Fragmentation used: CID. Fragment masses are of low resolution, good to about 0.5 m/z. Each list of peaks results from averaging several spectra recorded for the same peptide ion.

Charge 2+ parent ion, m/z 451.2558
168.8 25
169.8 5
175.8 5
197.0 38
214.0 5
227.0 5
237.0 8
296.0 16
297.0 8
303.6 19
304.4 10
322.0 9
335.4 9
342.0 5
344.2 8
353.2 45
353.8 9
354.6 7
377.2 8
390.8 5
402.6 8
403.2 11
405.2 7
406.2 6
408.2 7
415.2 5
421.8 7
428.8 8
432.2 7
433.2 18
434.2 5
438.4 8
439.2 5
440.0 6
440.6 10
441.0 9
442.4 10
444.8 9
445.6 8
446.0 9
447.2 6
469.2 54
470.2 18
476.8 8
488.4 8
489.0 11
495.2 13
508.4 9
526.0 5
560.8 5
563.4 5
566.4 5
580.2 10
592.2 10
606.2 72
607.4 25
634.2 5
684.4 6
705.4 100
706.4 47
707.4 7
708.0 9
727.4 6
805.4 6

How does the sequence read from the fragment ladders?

The precursor's neutral mass is 900.497 Da, given m/z 451.2558 and charge 2+.

Beginning at water plus a proton (19.018), read the y ions from the C-terminus:
y2 322.0: +303.0 = possibly F + R, or M(+15.99) + R (order not shown)
y3 469.2: +147.2 = F
y4 606.2: +137.0 = H
y5 705.4: +99.2 = V
From the end of the y ladder to the whole peptide (MH+): 196.1 = possibly P + V (order not shown)

b ladder, starting at 1.007 for a proton, read from the N-terminus:
b2 197.0: +196.0 = possibly P + V (order not shown)
b3 296.0: +99.0 = V
b4 433.2: +137.2 = H
b5 580.2: +147.0 = F
b6 727.4: +147.2 = F
From the end of the b ladder to the whole peptide (MH+, less water): 156.1 = R

Putting the steps together: [gap 196.0]VHFFR. This is not a full sequence.

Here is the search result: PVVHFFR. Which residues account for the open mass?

PV accounts for the 196.0 gap (calc. 196.121).
Its calculated mass is 900.497 Da, and the precursor gives 900.497.

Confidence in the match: firm
Assignments:
* 197.0 = b2+
* 296.0 = b3+
* 303.6 = y4++
* 322.0 = y2+
* 353.2 = y5++
* 402.6 = y6++
* 405.2 = a4+
* 415.2 = b4-H2O+
* 433.2 = b4+
* 434.2 = b4+ iso1
* 442.4 = p-H2O++
* 469.2 = y3+
* 470.2 = y3+ iso1
* 580.2 = b5+
* 606.2 = y4+
* 705.4 = y5+
* 706.4 = y5+ iso1
* 727.4 = b6+